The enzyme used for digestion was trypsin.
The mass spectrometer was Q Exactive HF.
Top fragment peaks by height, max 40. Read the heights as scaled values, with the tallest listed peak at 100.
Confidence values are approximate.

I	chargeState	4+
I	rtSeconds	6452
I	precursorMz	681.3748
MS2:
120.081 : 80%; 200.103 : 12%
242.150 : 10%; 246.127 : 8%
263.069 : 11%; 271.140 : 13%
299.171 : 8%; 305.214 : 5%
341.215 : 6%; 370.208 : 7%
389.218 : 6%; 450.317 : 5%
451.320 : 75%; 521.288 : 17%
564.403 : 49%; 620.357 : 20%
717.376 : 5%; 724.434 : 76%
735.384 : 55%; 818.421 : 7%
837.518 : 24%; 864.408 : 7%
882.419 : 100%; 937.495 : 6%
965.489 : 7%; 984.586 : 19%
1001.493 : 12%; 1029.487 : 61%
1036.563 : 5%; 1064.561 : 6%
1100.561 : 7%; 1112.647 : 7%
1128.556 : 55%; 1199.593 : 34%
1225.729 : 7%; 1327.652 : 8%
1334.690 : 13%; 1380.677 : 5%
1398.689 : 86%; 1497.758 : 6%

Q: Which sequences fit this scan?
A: (tmtpro)-SEVDM(ox)FVAQAVLQFLC(cam)LK(tmtpro)
Conf.: very high, 99%
Alternatives: nothing close

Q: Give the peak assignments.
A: 451.320 = y1 | 564.403 = y2 | 724.434 = y3 | 837.518 = y4 | 984.586 = y5 | 1112.647 = y6 | 1225.729 = y7 | 521.288 = b2 | 620.357 = b3 | 735.384 = b4 | 882.419 = b5 | 1029.487 = b6 | 1128.556 = b7 | 1199.593 = b8 | 1327.652 = b9 | 1398.689 = b10 | 1497.758 = b11 | 717.376 = b4-H2O | 818.421 = b5-CH4SO | 864.408 = b5-H2O | 965.489 = b6-CH4SO | 1064.561 = b7-CH4SO | 1334.690 = b10-CH4SO | 1380.677 = b10-H2O | 1001.493 = a6 | 1100.561 = a7 | 200.103 = AQ internal | 242.150 = LQ internal | 263.069 = DM(ox) internal | 271.140 = AQA internal | 299.171 = VAQ internal | 341.215 = VLQ internal | 370.208 = VAQA internal | 389.218 = LQF internal | 120.081 = F immonium | 305.214 = intact tag

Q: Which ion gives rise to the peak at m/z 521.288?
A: The signal at m/z 521.288 is annotated b2: the first 2 residues (SE), charge 1+.

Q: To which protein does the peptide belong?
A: Sad1 and UNC84 domain containing 1 (Get4, A0A8I6A965), residues 193 to 210.

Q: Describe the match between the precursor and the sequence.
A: Theoretical m/z 681.3755; mass error -1.1 ppm.